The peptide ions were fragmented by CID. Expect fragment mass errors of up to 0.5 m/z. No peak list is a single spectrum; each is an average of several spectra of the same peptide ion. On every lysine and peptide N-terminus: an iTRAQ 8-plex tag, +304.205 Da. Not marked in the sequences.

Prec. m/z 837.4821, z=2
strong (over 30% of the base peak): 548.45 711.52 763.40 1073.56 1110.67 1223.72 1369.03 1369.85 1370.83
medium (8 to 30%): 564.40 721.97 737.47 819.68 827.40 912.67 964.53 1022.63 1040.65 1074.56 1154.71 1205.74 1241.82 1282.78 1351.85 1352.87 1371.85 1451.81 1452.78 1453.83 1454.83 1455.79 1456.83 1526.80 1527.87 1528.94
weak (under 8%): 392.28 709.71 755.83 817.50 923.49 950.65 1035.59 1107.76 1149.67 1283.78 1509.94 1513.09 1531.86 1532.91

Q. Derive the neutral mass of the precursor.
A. The expression (m/z − 1.00728) × 2 evaluates to 1672.950 Da.

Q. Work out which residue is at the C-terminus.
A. Lysine, written K.

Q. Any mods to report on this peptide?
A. No, there is none to report.

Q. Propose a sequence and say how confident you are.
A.
* SELEAEFIK [99%]

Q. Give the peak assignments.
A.
* 392.28 = b1
* 564.40 = y2
* 711.52 = y3
* 763.40 = b4
* 817.50 = b5-NH3
* 1022.63 = y6-H2O
* 1040.65 = y6
* 1110.67 = b7
* 1205.74 = b8-H2O
* 1223.72 = b8
* 1282.78 = y8
* 1283.78 = y8 M+1

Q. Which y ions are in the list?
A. y2, y3, y6 and y8.

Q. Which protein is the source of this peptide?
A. Phosphoserine aminotransferase 1, chloroplastic (PSAT1, Q96255), residues 375 to 383; it is shared, with other genes numbering 1.

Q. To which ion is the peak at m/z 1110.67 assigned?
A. m/z 1110.67 corresponds to b7, i.e. the first 7 residues (SELEAEF), charge 1+.